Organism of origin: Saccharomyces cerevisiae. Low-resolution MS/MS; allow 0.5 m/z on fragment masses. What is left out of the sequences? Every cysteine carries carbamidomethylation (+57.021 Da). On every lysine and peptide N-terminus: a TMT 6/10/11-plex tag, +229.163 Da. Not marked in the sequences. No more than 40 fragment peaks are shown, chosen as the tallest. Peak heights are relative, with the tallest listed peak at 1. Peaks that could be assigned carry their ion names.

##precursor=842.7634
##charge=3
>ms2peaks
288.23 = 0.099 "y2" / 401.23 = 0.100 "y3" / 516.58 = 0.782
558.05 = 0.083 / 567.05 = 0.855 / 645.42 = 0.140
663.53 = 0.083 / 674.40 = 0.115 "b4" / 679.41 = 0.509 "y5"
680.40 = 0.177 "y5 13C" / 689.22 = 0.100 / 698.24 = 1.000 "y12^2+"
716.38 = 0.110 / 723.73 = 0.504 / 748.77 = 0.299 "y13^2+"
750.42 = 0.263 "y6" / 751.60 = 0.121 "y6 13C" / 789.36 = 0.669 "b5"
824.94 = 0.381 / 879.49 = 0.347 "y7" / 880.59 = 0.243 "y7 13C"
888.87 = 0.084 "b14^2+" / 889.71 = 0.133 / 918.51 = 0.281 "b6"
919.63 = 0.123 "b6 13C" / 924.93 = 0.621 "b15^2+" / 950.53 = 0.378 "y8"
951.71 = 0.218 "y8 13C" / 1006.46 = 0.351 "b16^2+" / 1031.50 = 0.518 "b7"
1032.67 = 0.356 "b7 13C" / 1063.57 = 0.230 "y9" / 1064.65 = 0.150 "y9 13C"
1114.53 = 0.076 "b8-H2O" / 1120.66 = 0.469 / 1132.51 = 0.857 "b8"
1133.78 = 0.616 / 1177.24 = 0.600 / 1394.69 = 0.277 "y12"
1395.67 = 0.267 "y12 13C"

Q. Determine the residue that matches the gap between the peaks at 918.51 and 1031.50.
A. Here the gap is 112.99, a match for leucine or isoleucine (L/I) with its residue mass of 113.08.

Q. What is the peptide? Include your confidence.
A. ANCVDEITPSFIAEAYDLLR
Probability: 99%
Alternative assignments: none in contention

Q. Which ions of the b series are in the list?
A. b4, b5, b6, b7, b8, b14, b15 and b16.

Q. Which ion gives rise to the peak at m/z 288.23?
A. Peak m/z 288.23 -> y2: the last 2 residues (LR), charge 1+.

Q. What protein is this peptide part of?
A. DNA replication licensing factor MCM6 (MCM6, P53091), residues 813 to 832.